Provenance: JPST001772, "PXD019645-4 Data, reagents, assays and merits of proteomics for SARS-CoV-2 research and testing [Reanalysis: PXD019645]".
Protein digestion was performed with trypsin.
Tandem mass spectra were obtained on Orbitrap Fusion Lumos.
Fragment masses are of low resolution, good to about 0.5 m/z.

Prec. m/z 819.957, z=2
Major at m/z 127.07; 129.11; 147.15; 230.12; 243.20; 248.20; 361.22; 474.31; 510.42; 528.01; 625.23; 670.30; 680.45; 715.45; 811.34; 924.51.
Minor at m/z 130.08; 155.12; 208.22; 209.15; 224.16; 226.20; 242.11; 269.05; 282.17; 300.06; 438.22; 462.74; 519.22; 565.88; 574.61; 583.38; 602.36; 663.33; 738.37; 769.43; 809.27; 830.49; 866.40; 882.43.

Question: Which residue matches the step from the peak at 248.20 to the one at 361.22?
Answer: Difference 113.02, in line with leucine or isoleucine (L/I) (residue mass 113.08).

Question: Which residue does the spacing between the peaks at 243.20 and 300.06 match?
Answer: They sit 56.86 apart, and that matches glycine (G) (residue mass 57.02).

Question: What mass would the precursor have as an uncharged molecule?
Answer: Computed: 1637.899 Da. Method: (m/z − 1.00728) × 2.

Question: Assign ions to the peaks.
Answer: 147.15: y1 +K | 248.20: y2 +T | 361.22: y3 +L | 474.31: y4 +I | 602.36: y5 +Q | 715.45: y6 +L | 830.49: y7 +D | 670.30: y12^2+ | 243.20: b2 +KN | 300.06: b3 +G | 680.45: b7 | 924.51: b9 +ED | 462.74: b9^2+ | 583.38: b11^2+ +LQ | 129.11: y1-18 | 226.20: b2-17 | 282.17: b3-18 | 663.33: b7-17 | 811.34: parent-18^2+

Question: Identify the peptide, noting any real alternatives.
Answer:
* KNGPPSVEDLQILTK	0.99

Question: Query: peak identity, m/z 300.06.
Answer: m/z 300.06 is b3: the first 3 residues (KNG), charge 1+.

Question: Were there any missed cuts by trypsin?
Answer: 1 skipped, after K1.

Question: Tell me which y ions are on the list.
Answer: y1, y2, y3, y4, y5, y6, y7 and y12.

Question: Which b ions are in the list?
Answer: b2, b3, b7, b9 and b11.